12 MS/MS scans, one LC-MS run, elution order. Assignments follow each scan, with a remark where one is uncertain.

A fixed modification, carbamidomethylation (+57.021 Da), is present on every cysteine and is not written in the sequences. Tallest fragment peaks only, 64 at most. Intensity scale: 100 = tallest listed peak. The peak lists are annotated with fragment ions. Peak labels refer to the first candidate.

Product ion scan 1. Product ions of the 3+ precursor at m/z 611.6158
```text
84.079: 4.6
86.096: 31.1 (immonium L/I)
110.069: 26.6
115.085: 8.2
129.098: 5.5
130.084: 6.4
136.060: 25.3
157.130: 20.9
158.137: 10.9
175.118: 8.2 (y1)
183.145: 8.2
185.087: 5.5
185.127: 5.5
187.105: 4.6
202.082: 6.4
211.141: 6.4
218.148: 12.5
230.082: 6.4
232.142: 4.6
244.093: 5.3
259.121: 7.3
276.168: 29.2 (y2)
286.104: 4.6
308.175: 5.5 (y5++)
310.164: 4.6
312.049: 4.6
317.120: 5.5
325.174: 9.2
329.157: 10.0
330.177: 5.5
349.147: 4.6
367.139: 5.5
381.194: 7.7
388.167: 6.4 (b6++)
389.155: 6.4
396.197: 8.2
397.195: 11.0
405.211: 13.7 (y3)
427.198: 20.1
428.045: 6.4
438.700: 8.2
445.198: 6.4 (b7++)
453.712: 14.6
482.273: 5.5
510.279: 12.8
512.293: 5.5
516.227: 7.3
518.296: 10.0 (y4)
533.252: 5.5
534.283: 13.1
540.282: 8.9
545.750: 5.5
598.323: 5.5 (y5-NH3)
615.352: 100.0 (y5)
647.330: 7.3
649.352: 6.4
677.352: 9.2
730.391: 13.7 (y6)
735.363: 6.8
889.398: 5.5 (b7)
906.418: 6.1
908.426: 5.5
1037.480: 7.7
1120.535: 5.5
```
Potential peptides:
  [Acetyl]-M[Oxidation]SDRLNNDVDPIETR 90%
Monoisotopic mass: 1831.8370 Da
Measured neutral mass: 1831.826 Da

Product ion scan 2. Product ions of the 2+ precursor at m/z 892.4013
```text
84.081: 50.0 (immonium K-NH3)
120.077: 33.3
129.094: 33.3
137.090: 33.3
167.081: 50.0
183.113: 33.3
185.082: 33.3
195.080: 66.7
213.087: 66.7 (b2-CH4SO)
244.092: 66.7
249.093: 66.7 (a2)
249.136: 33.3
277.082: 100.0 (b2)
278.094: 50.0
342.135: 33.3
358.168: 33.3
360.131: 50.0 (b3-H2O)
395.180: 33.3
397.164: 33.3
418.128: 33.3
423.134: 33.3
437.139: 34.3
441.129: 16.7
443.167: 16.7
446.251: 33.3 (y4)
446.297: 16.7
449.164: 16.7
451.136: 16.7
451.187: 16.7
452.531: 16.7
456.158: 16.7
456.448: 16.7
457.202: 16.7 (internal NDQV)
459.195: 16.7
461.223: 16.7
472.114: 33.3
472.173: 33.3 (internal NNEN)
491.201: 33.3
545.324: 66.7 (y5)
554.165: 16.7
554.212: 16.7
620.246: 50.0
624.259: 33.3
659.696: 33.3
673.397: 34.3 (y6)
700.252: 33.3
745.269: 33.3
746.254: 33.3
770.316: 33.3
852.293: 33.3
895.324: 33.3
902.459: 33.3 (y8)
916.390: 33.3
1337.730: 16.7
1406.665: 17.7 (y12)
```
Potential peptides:
  M[Oxidation]ETFNNENDQVDALK 90%
Monoisotopic mass: 1782.7730 Da
Measured neutral mass: 1782.788 Da

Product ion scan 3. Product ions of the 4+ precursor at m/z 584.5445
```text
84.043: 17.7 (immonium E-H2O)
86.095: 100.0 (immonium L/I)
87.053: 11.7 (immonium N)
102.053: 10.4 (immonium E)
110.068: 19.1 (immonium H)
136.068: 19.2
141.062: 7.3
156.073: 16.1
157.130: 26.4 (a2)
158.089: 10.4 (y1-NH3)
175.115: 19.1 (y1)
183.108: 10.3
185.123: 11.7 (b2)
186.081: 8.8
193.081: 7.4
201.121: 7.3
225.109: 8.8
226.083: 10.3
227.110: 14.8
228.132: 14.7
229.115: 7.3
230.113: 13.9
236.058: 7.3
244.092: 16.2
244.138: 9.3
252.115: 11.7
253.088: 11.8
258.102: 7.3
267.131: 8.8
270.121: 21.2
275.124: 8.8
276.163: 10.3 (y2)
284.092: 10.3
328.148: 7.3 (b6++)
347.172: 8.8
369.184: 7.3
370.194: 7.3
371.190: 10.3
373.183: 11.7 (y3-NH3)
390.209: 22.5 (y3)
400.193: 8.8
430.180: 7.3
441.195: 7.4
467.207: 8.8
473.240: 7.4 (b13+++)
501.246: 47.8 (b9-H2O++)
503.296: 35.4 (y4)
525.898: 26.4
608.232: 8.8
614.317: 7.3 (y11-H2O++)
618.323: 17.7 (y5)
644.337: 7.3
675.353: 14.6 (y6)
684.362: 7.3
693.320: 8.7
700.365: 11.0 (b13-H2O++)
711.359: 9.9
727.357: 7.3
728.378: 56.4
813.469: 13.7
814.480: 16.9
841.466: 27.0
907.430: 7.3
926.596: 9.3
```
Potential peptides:
  AIDM[Oxidation]AHHLNATIINEGDINTR 90%
Monoisotopic mass: 2334.1386 Da
Measured neutral mass: 2334.149 Da

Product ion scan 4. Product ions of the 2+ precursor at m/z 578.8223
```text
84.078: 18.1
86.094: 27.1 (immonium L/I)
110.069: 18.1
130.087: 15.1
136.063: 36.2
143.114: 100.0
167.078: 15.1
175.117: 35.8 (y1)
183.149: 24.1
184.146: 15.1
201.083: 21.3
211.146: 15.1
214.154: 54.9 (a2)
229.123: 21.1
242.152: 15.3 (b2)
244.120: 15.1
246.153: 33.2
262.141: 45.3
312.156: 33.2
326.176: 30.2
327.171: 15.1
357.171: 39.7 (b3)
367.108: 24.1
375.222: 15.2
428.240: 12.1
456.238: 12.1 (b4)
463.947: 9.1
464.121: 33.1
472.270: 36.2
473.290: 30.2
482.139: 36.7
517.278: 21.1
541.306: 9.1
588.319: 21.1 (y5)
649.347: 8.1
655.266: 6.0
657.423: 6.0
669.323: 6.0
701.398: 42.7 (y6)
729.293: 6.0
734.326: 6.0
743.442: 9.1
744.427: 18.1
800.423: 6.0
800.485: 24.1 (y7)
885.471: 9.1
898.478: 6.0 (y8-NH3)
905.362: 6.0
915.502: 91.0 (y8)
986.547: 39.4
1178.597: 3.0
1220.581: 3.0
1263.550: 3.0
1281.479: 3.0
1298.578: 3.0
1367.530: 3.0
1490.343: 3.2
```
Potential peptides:
  QLDVLQGVER 98%
Monoisotopic mass: 1155.6248 Da
Measured neutral mass: 1155.630 Da

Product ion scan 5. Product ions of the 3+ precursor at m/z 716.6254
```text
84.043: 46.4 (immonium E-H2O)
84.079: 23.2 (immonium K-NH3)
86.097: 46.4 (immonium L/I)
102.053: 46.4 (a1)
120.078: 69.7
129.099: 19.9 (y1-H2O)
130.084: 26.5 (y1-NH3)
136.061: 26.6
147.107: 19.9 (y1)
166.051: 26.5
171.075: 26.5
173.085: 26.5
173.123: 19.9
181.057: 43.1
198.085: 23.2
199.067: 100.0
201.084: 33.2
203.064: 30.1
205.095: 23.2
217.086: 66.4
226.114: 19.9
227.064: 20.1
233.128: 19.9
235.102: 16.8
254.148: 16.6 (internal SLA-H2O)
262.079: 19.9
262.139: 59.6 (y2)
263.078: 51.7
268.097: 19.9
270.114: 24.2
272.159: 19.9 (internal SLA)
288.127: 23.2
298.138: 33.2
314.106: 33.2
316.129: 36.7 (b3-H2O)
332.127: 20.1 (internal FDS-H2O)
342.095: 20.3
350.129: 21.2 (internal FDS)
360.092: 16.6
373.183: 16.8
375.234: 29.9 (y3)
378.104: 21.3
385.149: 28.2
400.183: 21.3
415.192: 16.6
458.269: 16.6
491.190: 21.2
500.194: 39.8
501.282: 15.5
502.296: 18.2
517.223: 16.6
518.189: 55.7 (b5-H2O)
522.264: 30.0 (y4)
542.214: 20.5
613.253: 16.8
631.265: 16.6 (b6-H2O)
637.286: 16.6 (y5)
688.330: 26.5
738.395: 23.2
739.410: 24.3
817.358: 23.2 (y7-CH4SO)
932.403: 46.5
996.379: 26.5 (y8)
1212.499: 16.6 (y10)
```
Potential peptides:
  EGFDSLAESSEDEDDM[Oxidation]LDK 90%
Monoisotopic mass: 2146.8372 Da
Measured neutral mass: 2146.854 Da

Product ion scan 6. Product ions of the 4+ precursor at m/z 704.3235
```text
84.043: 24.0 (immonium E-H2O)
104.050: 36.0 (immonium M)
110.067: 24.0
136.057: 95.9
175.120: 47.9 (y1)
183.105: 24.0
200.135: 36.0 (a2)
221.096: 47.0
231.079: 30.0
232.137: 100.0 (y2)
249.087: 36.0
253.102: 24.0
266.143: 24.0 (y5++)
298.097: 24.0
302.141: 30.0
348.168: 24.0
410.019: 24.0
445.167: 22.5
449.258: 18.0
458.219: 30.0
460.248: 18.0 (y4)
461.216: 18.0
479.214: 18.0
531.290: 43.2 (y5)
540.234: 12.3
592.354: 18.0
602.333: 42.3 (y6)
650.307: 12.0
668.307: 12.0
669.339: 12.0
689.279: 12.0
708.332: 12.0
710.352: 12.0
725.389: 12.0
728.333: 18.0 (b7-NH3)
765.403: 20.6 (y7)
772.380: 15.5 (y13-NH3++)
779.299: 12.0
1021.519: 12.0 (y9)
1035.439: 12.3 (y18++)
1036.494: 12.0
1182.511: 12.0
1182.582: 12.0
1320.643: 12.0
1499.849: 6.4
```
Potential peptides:
  NLMTVGEM[Oxidation]SSTSLEHCQQYAALDGR 50%
  NLM[Oxidation]TVGEMSSTSLEHCQQYAALDGR 40%
Measured neutral mass: 2813.265 Da

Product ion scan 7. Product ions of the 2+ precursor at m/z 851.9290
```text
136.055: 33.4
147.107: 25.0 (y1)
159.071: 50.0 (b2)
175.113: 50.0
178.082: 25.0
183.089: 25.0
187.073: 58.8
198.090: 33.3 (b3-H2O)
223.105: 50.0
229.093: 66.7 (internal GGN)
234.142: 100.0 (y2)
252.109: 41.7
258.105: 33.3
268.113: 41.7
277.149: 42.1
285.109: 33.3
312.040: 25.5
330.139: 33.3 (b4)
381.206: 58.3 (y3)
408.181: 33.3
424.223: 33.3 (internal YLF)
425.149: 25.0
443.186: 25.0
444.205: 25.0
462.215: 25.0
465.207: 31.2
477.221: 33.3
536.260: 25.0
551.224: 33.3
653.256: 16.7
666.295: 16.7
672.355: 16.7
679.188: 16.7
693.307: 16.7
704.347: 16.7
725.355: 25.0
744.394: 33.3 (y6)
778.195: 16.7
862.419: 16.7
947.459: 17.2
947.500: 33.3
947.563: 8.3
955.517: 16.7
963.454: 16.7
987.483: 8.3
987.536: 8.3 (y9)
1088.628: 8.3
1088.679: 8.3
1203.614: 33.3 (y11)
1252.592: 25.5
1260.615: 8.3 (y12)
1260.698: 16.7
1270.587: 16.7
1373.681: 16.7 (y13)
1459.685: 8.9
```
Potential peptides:
  TGGNLGTDGSVSYLFSK 99%
Monoisotopic mass: 1701.8210 Da
Measured neutral mass: 1701.843 Da

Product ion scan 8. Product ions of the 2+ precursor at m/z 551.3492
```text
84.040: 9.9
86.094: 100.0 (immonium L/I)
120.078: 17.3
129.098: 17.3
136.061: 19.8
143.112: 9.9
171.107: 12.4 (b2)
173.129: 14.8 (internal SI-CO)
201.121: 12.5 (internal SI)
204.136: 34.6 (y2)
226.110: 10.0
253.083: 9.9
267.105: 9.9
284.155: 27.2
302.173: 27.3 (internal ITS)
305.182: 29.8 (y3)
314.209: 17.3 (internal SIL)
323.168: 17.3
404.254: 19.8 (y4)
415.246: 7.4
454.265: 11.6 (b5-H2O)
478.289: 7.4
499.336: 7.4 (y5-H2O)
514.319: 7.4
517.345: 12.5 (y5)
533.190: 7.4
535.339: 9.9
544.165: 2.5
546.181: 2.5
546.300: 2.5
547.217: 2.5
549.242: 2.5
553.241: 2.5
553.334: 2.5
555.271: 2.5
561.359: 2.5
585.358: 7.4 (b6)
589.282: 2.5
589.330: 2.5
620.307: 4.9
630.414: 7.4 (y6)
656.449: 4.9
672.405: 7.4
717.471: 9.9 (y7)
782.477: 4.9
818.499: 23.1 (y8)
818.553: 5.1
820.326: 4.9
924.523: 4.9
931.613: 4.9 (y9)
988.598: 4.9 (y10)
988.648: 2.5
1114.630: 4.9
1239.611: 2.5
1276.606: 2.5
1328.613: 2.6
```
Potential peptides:
  LGITSILVTGK 99%
Monoisotopic mass: 1100.6805 Da
Measured neutral mass: 1100.684 Da

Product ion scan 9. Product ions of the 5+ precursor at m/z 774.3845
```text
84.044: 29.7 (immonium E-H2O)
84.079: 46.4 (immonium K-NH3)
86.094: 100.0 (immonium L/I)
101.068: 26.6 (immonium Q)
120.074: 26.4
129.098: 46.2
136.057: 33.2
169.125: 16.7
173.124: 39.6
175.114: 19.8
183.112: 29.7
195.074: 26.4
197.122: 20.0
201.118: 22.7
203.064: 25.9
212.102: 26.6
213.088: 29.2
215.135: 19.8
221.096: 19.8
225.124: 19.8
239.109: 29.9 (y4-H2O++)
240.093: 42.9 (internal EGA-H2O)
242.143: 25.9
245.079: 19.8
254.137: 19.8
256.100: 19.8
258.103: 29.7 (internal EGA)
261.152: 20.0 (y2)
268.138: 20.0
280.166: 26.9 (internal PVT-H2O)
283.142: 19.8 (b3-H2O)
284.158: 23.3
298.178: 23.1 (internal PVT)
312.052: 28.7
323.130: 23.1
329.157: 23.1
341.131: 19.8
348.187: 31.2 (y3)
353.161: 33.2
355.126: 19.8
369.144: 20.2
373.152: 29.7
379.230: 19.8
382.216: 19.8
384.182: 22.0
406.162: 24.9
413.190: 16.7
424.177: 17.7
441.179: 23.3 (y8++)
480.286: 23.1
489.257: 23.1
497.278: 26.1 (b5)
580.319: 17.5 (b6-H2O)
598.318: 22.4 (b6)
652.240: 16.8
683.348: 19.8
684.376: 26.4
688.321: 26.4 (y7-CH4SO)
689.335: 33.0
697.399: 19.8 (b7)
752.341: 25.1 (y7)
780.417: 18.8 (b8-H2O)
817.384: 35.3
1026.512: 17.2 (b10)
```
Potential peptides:
  DGKPVTVTVELQQSNQTQVDSSTIFNGIEGAEM[Oxidation]SNK 60%
Measured neutral mass: 3866.886 Da

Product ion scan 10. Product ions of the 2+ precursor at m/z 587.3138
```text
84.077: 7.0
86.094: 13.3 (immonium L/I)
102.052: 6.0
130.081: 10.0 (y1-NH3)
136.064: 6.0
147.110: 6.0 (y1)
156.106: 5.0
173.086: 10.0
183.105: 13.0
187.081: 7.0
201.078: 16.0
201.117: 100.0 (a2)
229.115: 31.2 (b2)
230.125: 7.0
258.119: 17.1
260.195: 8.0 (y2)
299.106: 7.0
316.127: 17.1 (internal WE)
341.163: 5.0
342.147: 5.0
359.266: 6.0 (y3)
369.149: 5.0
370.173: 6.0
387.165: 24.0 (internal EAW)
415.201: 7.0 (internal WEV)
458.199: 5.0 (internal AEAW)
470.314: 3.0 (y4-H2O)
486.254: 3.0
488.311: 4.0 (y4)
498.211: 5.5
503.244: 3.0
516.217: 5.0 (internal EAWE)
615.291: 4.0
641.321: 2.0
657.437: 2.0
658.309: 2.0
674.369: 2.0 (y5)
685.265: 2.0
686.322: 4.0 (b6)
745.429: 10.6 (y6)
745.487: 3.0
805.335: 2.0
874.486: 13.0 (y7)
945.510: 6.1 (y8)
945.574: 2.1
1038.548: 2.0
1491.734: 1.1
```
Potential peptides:
  DLAEAWEVLK 99%
Monoisotopic mass: 1172.6077 Da
Measured neutral mass: 1172.613 Da

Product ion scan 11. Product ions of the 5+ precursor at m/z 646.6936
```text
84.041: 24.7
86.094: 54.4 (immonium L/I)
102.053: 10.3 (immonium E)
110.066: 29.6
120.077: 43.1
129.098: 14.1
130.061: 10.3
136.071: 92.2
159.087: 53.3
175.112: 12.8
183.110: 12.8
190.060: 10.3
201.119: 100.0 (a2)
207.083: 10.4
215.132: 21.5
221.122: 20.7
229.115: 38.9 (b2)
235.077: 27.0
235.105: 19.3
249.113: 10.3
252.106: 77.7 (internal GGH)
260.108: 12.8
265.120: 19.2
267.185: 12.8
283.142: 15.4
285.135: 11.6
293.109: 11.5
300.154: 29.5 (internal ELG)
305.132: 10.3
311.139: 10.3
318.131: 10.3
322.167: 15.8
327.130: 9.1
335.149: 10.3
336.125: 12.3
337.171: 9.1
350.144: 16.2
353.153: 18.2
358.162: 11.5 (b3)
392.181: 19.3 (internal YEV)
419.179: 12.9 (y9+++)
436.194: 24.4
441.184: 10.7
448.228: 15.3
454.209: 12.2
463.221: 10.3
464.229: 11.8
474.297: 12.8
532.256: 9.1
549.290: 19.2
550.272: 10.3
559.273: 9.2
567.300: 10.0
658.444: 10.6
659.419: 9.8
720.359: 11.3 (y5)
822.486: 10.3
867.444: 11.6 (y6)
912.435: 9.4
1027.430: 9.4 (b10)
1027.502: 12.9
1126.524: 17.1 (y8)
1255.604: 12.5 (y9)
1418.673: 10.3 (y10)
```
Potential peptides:
  DLELGGHM[Oxidation]ASYQSSATFYEVCFNHFFR 90%
Monoisotopic mass: 3228.4070 Da
Measured neutral mass: 3228.432 Da

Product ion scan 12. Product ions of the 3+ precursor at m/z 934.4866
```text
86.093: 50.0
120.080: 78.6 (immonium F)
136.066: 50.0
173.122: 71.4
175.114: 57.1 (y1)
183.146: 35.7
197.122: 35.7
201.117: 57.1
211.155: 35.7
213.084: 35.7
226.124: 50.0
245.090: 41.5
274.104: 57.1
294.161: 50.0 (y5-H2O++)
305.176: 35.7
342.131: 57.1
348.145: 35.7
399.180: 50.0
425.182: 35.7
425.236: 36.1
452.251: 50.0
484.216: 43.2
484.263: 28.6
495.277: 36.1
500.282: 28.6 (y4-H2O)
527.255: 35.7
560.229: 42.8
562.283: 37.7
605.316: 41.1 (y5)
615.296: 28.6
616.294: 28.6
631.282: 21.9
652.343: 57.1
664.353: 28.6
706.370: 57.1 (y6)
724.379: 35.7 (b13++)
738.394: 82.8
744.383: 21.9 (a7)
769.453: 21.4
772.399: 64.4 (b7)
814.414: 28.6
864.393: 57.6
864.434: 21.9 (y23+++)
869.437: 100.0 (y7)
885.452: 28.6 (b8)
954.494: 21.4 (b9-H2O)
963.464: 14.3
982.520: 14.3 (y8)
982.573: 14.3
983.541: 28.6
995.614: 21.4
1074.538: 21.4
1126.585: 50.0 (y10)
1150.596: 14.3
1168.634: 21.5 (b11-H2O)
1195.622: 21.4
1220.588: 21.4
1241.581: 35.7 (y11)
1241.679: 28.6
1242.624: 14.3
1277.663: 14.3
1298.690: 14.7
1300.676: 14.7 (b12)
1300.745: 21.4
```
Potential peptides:
  [Gln->pyro-Glu]-QVPQAQHISLTNFLDSGLYTSLTER 90%
Monoisotopic mass: 2800.4032 Da
Measured neutral mass: 2800.438 Da

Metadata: Proteolytic enzyme: trypsin.